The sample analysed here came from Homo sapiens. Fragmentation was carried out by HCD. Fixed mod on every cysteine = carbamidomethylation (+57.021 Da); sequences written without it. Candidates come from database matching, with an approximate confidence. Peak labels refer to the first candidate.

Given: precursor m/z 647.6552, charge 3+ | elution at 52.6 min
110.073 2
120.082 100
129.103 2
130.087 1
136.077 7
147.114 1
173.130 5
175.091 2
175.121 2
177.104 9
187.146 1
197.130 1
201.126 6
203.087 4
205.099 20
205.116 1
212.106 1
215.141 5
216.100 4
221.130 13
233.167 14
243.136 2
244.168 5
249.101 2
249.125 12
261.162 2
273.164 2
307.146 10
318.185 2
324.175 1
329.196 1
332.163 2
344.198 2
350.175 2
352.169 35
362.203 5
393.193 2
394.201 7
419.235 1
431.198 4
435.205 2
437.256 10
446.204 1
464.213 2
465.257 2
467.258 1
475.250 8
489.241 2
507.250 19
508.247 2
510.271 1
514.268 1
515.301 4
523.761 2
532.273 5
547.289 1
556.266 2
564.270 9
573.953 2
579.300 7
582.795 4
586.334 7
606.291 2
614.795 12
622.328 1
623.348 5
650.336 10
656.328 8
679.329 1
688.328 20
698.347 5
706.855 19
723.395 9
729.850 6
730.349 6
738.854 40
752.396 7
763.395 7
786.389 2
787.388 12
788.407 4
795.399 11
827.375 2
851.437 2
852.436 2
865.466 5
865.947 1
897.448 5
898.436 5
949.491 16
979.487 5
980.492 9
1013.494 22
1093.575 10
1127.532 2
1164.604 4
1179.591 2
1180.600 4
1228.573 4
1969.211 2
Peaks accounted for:
110.07	imm H
120.08	imm F
175.12	y1
177.10	a2
187.15	int. IT-CO
197.13	int. IT-H2O
205.10	b2
212.11	int. NP
215.14	int. IT
216.10	int. TN
221.13	int. TF-CO
233.17	int. FI-CO
249.13	int. TF
261.16	int. FI
318.19	int. GFI
324.18	a3
329.20	y3-CH4SO
332.16	int. TFT-H2O
350.18	int. TFT
352.17	b3
362.20	y7-CH4SO^2+
393.19	y3
394.20	y7^2+
419.24	int. GFIT
435.21	int. PEHA
437.26	a4
465.26	b4
475.25	y9-CH4SO^2+
507.25	y9^2+
515.30	y5-CH4SO
532.27	y10-CH4SO^2+
564.27	y10^2+
579.30	y5
582.80	y11-CH4SO^2+
586.33	y6-CH4SO
606.29	y11-NH3^2+
614.80	y11^2+
650.34	y6
656.33	y12-CH4SO^2+
679.33	y12-H2O^2+
688.33	y12^2+
706.86	y13-CH4SO^2+
723.40	y7-CH4SO
729.85	y13-H2O^2+
730.35	y13-NH3^2+
738.85	y13^2+
763.40	y14-CH4SO^2+
786.39	y14-H2O^2+
787.39	y7
795.40	y14^2+
852.44	y8-CH4SO
897.45	y16^2+
898.44	y8-H2O
949.49	y9-CH4SO
1013.49	y9
1127.53	y10
1228.57	y11
Putative IDs: {"FGFITFTNPEHASVAM[Oxidation]R": "99%"}
PTMs: oxidation on M16
Protein: RNA-binding protein 3 (RBM3, P98179)